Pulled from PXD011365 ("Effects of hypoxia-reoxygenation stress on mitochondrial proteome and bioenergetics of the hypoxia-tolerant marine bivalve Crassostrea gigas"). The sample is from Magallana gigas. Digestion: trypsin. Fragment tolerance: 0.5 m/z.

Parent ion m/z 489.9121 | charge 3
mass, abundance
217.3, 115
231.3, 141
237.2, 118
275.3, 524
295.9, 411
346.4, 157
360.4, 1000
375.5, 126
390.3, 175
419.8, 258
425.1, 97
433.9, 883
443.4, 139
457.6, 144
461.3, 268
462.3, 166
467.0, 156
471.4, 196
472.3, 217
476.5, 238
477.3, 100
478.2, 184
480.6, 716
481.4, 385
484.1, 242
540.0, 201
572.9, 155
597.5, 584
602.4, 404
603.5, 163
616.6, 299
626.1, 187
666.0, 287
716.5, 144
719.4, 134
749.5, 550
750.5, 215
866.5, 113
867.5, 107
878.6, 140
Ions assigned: y3 at 275.3 | y4 at 390.3 | y6 at 602.4 | y7 at 749.5 | y7^2 at 375.5 | y8 at 878.6 | y10^2 at 572.9 | y11^2 at 616.6 | y12^2 at 666.0 | b2 at 237.2 | b4 at 461.3 | b4^2 at 231.3 | b5^2 at 295.9 | b6 at 719.4 | b6^2 at 360.4 | b7 at 866.5 | b7^2 at 433.9 | b9^2 at 540.0 | b10^2 at 597.5 | b11^2 at 626.1 | y5-18 at 471.4 | y5-17 at 472.3 | b4-18 at 443.4 | prec-18^3 at 484.1 | y6 isotope at 603.5 | y7 isotope at 750.5
ID: HVSHEEFIVDGAK
Estimated probability: 0.99
Modifications: none
Formula: C65H98N18O21
Theoretical neutral mass: 1466.7154 Da
Share of listed intensity explained: 73%
Source protein: Mitochondrial import inner membrane translocase subunit Tim21 (CGI_10003269, K1Q484)
Protein positions: 158-170
Organism: Magallana gigas
Order not fixed by the main ion series: I8-V9, A12-K13